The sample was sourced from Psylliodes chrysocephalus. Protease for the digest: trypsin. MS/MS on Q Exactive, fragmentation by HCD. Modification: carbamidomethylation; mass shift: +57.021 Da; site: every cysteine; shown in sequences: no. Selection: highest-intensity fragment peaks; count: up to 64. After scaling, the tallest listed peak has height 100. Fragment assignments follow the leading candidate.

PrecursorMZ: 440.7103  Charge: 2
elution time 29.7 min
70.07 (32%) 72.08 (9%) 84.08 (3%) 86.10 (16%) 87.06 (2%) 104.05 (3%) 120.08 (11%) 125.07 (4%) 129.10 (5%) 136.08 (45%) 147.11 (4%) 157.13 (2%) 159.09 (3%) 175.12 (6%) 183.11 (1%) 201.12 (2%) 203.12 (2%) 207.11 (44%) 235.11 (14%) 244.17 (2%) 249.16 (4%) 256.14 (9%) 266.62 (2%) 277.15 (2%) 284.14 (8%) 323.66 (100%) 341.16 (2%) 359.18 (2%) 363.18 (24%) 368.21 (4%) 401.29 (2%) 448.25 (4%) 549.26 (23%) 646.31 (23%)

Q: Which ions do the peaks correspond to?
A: 175.12 [y1+ +R] | 363.18 [y3+ +GM] | 549.26 [y4+ +W] | 646.31 [y5+ +P] | 323.66 [y5++] | 359.18 [y6++ +A] | 235.11 [b2+ +YA] | 266.62 [y4-NH3++] | 207.11 [a2+] | 256.14 [int(PW-CO)] | 284.14 [int(PW)] | 341.16 [int(PWG)] | 70.07 [imm P] | 104.05 [imm M] | 136.08 [imm Y] | 159.09 [imm W]

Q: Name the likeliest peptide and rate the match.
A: YAPWGMR (prob. 0.99)